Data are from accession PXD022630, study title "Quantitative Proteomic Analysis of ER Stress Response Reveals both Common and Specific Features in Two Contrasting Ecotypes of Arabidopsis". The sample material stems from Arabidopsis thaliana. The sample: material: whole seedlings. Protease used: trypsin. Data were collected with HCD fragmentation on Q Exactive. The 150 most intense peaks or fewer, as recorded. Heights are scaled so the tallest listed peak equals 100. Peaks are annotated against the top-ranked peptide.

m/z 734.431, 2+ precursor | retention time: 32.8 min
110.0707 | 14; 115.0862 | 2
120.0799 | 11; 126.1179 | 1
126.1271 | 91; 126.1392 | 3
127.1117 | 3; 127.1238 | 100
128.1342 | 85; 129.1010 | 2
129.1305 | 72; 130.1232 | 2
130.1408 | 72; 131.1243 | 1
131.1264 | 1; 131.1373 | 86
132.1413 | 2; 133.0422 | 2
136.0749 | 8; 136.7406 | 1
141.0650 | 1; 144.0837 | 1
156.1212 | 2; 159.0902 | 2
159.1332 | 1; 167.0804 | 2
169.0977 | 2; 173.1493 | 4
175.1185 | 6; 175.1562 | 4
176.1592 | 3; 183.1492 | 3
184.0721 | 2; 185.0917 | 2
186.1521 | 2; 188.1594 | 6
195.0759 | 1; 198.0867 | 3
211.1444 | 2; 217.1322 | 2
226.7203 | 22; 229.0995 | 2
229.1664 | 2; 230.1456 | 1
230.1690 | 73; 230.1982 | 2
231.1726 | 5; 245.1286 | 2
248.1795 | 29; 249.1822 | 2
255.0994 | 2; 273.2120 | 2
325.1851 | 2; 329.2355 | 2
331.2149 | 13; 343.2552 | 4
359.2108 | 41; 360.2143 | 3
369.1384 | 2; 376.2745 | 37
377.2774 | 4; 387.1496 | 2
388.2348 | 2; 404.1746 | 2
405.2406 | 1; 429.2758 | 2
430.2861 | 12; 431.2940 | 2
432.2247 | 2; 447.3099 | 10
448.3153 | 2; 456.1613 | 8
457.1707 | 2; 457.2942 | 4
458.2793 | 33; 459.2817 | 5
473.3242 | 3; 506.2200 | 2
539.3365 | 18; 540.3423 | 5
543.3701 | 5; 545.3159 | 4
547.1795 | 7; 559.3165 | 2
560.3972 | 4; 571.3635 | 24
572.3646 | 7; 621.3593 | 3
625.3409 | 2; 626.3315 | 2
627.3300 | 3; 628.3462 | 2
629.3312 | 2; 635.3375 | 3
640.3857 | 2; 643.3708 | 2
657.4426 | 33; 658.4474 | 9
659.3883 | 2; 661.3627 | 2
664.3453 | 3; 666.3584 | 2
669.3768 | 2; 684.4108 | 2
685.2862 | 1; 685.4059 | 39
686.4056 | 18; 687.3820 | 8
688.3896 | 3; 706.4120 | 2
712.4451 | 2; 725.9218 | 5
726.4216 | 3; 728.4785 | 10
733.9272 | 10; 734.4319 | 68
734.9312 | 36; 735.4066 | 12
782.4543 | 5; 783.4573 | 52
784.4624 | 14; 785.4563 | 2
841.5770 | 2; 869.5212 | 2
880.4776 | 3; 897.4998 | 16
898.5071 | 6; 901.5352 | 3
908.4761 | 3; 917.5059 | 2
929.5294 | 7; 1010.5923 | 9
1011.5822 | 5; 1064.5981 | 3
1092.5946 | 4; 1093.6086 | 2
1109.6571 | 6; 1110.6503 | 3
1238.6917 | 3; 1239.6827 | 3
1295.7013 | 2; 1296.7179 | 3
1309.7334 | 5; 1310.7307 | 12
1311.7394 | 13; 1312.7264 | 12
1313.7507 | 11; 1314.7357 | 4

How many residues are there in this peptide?
8 residues in total.

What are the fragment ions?
120.0799	imm. F
126.1179	reporter
126.1271	reporter
127.1238	reporter
128.1342	reporter
129.1305	reporter
130.1408	reporter
131.1373	reporter
132.1413	reporter iso1
136.0749	imm. Y
217.1322	internal PF-CO
230.1690	intact tag
231.1726	intact tag iso1
245.1286	internal PF
325.1851	internal LNP
331.2149	a1
359.2108	b1
360.2143	b1 iso1
376.2745	y1
377.2774	y1 iso1
430.2861	a2
431.2940	a2 iso1
458.2793	b2
459.2817	b2 iso1
539.3365	y2
540.3423	y2 iso1
543.3701	a3
571.3635	b3
572.3646	b3 iso1
669.3768	y3-NH3
685.4059	b4
686.4056	b4 iso1
725.9218	parent-NH3²⁺
726.4216	parent-NH3²⁺ iso1
734.4319	parent²⁺
734.9312	parent²⁺ iso1
782.4543	b5
783.4573	y4
784.4624	y4 iso1
785.4563	y4 iso2
880.4776	y5-NH3
897.4998	y5
898.5071	y5 iso1
901.5352	a6
929.5294	b6
1010.5923	y6
1011.5822	y6 iso1
1064.5981	a7
1092.5946	b7
1093.6086	b7 iso1
1109.6571	y7
1110.6503	y7 iso1

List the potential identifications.
  (tmt)-EVLNPFYK(tmt), firm, 99%

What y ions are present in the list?
y1, y2, y4, y5, y6 and y7.

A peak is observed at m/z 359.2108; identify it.
m/z 359.2108 is assigned as b1, that is, the first residue (E), charge 1+.

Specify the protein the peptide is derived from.
DUF7906 domain-containing protein (AXX17_At5g57430, A0A178UTU7), residues 149 to 156; it is shared, with other genes numbering 4.

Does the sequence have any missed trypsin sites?
Zero.